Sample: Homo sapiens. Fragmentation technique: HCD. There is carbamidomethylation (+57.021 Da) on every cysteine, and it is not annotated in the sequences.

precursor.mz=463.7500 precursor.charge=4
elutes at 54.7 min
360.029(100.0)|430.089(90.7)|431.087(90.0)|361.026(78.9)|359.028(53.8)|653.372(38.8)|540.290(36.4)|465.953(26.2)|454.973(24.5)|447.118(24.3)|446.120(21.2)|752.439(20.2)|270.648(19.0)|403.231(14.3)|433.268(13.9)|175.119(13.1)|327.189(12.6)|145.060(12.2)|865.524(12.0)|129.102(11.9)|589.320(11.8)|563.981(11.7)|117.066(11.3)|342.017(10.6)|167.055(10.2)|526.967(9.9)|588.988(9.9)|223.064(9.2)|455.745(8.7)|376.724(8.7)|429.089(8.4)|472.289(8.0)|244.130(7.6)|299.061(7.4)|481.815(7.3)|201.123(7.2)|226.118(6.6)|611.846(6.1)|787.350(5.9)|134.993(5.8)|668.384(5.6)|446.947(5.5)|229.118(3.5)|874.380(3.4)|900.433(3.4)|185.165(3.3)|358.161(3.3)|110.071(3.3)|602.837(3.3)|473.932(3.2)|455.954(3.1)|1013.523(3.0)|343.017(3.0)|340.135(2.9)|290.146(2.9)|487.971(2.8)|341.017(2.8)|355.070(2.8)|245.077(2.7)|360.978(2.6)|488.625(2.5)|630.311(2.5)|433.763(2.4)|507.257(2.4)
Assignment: SGEDKIEDILVLHLDR [99%]
Calculated monoisotopic mass: 1850.9738 Da; Precursor mass error: -1.6 ppm
Fragment ions: {"y1": 175.12, "y2": 290.15, "y3": 403.23, "y4": 540.29, "y4++": 270.65, "y5": 653.37, "y5++": 327.19, "y6": 752.44, "y6++": 376.72, "y7": 865.52, "y7++": 433.27, "y10++": 611.85, "y11++": 668.38, "y12+++": 488.63, "y13+++": 526.97, "y15+++": 588.99, "b2": 145.06, "b6": 630.31, "b8": 874.38, "y10-H2O++": 602.84, "a2": 117.07, "internal-IED": 358.16, "imm. H": 110.07, "y15+++ 13C": 589.32}